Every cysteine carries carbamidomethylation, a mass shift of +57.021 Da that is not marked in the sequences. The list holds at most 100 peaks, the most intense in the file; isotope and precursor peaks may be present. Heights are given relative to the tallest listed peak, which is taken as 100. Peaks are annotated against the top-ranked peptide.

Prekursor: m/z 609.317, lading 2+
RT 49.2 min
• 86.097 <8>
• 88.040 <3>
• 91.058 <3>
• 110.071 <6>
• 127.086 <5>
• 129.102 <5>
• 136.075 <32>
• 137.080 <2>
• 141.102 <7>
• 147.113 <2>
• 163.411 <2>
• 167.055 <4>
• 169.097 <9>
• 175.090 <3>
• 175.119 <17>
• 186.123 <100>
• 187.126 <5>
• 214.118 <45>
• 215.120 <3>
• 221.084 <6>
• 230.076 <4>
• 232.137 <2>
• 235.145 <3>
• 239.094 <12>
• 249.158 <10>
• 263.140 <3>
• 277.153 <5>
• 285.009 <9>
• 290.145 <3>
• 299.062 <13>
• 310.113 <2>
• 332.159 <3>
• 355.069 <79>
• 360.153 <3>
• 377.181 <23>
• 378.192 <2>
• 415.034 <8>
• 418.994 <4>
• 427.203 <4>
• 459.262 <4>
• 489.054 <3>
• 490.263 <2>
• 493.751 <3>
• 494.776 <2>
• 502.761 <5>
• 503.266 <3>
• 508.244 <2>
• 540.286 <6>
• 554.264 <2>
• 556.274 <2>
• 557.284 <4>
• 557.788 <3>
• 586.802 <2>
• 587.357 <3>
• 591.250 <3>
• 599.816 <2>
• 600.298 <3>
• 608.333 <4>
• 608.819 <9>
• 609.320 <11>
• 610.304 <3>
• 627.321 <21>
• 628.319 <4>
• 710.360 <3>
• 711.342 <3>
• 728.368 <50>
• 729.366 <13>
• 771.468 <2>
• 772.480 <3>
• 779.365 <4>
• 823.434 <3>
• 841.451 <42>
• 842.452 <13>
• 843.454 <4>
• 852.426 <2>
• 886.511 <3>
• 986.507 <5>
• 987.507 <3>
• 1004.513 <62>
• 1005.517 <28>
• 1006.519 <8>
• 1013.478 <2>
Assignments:
  175.119 y1 +R
  290.145 y2 +D
  427.203 y3 +H
  540.286 y4 +L
  627.321 y5 +S
  728.368 y6 +T
  841.451 y7 +L
  1004.513 y8 +Y
  502.761 y8^2
  214.118 b2 +NV
  377.181 b3 +Y
  490.263 b4 +L
  710.360 y6-H2O
  711.342 y6-NH3
  823.434 y7-H2O
  986.507 y8-H2O
  493.751 y8-H2O^2
  360.153 b3-NH3
  186.123 a2
  609.320 p^2
  235.145 internal VY-CO
  249.158 internal YL-CO
  263.140 internal VY
  277.153 internal YL
  86.097 immonium L/I
  88.040 immonium D
  110.071 immonium H
  136.075 immonium Y
  137.080 immonium Y iso1
  187.126 a2 iso1
  215.120 b2 iso1
  503.266 y8^2 iso1
  628.319 y5 iso1
  729.366 y6 iso1
  842.452 y7 iso1
  843.454 y7 iso2
  987.507 y8-H2O iso1
  1005.517 y8 iso1
  1006.519 y8 iso2
Candidate: NVYLTSLHDR
Probability correct: 99%
Share of listed intensity explained: 69%
Backbone bonds with an ion: 8 of 9
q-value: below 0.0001
Protein: Malate dehydrogenase (BATR1942_12745, A0ABM5M063)
Location: 75-84
Protein's organism: Bacillus atrophaeus
Measured neutral mass: 1216.619 Da
Residues the ladder does not order: N1-V2

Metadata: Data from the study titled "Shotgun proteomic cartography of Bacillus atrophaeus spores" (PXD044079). Taxonomy: Bacillus atrophaeus ATCC 9372. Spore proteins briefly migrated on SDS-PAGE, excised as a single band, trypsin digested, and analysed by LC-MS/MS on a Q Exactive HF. Recorded for this sample: strain: ATCC 9372; material: spores; extract: SDS-PAGE single band, trypsin digest. Digestion: trypsin. The instrument was Q Exactive HF.